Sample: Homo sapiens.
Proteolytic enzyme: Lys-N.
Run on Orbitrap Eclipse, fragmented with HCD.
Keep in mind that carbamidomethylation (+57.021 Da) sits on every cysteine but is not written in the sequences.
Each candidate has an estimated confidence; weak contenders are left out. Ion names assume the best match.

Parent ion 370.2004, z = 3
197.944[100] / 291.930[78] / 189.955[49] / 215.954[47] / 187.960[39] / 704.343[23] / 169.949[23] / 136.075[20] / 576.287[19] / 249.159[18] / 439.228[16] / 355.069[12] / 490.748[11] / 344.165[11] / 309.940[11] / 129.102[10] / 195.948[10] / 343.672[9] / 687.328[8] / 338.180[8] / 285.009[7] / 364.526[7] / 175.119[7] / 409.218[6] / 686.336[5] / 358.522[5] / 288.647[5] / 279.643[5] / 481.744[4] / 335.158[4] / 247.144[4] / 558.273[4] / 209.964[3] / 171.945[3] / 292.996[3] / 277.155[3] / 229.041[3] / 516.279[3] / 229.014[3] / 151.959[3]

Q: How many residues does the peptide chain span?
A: It has 8 residues.

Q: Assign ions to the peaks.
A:
175.119,y1
338.180,y2
439.228,y3
576.287,y4
288.647,y4 2+
704.343,y5
409.218,y6 2+
490.748,y7 2+
558.273,y4-H2O
279.643,y4-H2O 2+
686.336,y5-H2O
343.672,y5-H2O 2+
344.165,y5-NH3 2+
481.744,y7-H2O 2+
516.279,b4-NH3
364.526,p-NH3 3+
136.075,imm Y

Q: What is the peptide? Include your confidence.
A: KYIQHTYR
Reliability: secure, 99%